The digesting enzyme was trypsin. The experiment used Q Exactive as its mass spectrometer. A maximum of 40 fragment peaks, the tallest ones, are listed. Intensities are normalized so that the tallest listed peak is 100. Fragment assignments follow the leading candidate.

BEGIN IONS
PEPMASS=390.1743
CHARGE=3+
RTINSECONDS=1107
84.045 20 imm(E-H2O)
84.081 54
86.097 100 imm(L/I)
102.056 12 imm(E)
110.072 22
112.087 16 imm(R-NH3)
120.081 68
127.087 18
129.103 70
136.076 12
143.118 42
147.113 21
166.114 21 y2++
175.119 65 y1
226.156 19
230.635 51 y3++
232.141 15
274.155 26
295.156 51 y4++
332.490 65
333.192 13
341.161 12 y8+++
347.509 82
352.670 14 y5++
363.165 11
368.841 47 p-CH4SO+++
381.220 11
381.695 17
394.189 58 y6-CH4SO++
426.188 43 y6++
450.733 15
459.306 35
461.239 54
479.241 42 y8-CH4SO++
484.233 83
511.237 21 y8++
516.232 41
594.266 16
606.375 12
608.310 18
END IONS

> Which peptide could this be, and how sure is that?
1) M[Oxidation]GIM[Oxidation]DEERR	very high, 99%